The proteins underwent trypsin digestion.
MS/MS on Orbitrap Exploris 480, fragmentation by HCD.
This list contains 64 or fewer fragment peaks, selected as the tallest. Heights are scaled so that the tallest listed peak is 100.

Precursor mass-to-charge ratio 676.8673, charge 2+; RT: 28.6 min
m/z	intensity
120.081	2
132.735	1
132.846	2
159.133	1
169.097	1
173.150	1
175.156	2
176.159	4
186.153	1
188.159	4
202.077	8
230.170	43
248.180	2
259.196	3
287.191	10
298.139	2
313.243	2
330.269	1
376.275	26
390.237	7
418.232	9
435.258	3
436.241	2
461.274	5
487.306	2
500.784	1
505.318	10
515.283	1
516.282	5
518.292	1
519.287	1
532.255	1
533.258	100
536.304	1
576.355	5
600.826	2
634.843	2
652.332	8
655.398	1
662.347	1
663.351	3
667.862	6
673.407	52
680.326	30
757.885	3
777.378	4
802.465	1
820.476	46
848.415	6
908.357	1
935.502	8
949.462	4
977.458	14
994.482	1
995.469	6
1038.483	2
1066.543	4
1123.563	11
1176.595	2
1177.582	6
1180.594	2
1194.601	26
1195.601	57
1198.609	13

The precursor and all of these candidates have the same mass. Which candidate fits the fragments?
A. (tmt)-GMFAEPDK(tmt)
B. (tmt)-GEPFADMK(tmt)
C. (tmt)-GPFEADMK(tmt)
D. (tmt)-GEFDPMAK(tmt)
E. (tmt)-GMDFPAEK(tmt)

Option E: (tmt)-GMDFPAEK(tmt). b and y ions matched to peaks: 6 for A, 4 for B, 4 for C, 4 for D and 14 for E.

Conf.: near certain
Fragment assignments: 120.081 immonium F, 169.097 int(PA), 230.170 tag ion, 259.196 a1, 287.191 b1, 298.139 int(PAE), 376.275 y1, 390.237 a2, 418.232 b2, 487.306 y2-H2O, 505.318 y2, 533.258 b3, 576.355 y3, 652.332 a4, 655.398 y4-H2O, 667.862 precursor-H2O 2+, 673.407 y4, 680.326 b4, 777.378 b5, 802.465 y5-H2O, 820.476 y5, 848.415 b6, 935.502 y6, 949.462 a7, 977.458 b7, 1066.543 y7